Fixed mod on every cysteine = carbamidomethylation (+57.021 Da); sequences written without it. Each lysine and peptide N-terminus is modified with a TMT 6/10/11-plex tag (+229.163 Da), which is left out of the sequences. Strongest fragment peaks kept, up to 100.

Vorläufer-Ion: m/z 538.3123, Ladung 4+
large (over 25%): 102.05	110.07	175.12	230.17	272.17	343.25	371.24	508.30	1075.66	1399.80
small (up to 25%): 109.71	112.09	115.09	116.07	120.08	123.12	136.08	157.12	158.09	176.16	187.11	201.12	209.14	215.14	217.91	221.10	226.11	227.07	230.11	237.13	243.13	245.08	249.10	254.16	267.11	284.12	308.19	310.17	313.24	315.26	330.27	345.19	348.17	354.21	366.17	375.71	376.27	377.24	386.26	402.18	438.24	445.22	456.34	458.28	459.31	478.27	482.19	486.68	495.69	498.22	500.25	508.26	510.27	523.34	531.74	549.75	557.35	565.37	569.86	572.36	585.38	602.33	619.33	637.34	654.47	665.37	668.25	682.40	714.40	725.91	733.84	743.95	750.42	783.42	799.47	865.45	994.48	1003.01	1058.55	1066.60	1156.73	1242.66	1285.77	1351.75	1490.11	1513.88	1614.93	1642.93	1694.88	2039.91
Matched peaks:
175.12	y1 +R
272.17	y2 +P
371.24	y3 +V
508.30	y4 +H
637.34	y5 +E
750.42	y6 +L
375.71	y6 2+
865.45	y7 +D
994.48	y8 +E
1351.75	y9 +K
725.91	y10 2+ +V
783.42	y11 2+ +D
1694.88	y12 +E
343.25	b1 +L
456.34	b2 +L
585.38	b3 +E
799.47	b5 +DV
1156.73	b6 +K
1285.77	b7 +E
1513.88	b9 +DL
1642.93	b10 +E
158.09	y1-NH3
254.16	y2-H2O
354.21	y3-NH3
619.33	y5-H2O
310.17	y5-H2O 2+
682.40	b4-H2O
569.86	b6-H2O 2+
315.26	a1
1614.93	a10
209.14	HV-CO internal
215.14	LE-CO internal
227.07	ED-H2O internal
237.13	HV internal
243.13	LE internal
245.08	ED internal
249.10	EH-H2O internal
267.11	EH internal
348.17	EHV-H2O internal
366.17	EHV internal
572.36	DVK internal
602.33	KED internal
102.05	imm(E)
110.07	imm(H)
112.09	imm(R-NH3)
230.17	whole tag
Peptide candidates:
  LLEDVKEDLEHVPR 0.99
Mods: only the fixed ones
Elemental formula: C90[13C]8H162N22[15N]2O29
Monoisotopic mass: 2149.2149 Da
Precursor mass error: +2.4 ppm
Bonds covered: 13 of 13
Protein match: Centromere/kinetochore protein zw10 homolog (NEMVEDRAFT_v1g247122, A7SSG2)
Order taken from the database: none

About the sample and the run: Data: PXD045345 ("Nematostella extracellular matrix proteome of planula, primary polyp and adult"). The sample originates from Nematostella vectensis. Mesoglea decellularized with N-lauryl-sarcosinate and water washes; proteins solubilized in 1 M DTT at 90 °C, TCA precipitated, SP3 trypsin digestion, TMT10plex labelling pooled as TMT9plex, offline high pH RP fractionation, LC-MS/MS on Q Exactive. The peptides result from digestion with trypsin. What were the spectra measured on? Q Exactive.